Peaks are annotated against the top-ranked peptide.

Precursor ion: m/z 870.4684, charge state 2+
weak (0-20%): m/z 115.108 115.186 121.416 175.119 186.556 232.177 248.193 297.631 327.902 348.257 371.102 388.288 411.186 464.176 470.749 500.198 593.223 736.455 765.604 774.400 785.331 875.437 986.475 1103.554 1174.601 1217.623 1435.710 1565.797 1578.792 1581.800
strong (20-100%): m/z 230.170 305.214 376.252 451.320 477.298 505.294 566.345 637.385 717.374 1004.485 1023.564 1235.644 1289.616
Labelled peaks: 451.320 is y1; 566.345 is y2; 637.385 is y3; 736.455 is y4; 1023.564 is y7; 1235.644 is y9; 376.252 is b1; 505.294 is b2; 717.374 is b4; 774.400 is b5; 875.437 is b6; 1004.485 is b7; 1103.554 is b8; 1174.601 is b9; 1289.616 is b10; 1217.623 is y9-18; 986.475 is b7-18; 348.257 is a1; 477.298 is a2; 500.198 is int(PDGTE); 305.214 is intact tag
Candidate peptides:
1. (tmtpro)-AEPDGTEVADK(tmtpro): 99%
Chemical formula: C62[13C]14H124N14[15N]4O27; Calculated mass: 1738.9234 Da; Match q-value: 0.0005; Observed mass: 1738.922 Da; Cleavage: one end was not made by the enzyme

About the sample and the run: Sample organism: Mus musculus. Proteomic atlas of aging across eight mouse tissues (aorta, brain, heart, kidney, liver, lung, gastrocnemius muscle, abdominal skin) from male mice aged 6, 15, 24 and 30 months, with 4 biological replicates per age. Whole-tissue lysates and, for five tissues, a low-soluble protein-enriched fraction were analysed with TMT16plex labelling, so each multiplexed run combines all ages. Experimental condition: strain: C57BL/6J; genotype: wild type; mixed in run: ages 6, 15, 24 and 30 months. Proteins were digested with trypsin. MS/MS acquired on Orbitrap Fusion Lumos.